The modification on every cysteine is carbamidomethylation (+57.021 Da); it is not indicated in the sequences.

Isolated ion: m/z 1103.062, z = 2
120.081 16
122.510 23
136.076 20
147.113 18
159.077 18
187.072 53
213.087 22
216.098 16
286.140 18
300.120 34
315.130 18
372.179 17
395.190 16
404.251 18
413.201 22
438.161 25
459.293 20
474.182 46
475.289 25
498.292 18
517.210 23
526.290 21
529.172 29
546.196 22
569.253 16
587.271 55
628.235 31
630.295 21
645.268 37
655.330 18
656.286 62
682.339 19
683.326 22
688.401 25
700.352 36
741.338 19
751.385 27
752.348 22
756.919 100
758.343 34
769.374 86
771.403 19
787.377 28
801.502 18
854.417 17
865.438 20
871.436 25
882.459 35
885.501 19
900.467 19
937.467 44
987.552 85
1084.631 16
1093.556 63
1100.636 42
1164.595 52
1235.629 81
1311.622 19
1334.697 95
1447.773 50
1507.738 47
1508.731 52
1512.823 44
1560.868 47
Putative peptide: QADCAVLIVAAGVGEFEAGISK [high]
Calculated monoisotopic mass: 2204.1147 Da | Intensity explained: 33% | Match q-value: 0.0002 | Measured neutral mass: 2204.109 Da | Cleavage: one end was not made by the enzyme
Peak assignments: 1334.697: y14 | 1235.629: y13 | 1093.556: y11 | 1164.595: y12 | 1447.773: y15 | 1560.868: y16 | 937.467: y9 | 645.268: b6 | 628.235: b6-NH3 | 529.172: b5-NH3 | 871.436: b8 | 475.289: y5 | 546.196: b5 | 147.113: y1 | 286.140: internal VGE | 315.130: b3 | 404.251: y4 | 854.417: b8-NH3 | 120.081: imm F

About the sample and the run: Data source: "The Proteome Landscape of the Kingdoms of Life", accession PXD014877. Conditions of this sample: organism: Gallus gallus; fraction: high-pH fraction 7. Protein cleavage by trypsin. Acquisition details: instrument Q Exactive, fragmentation HCD.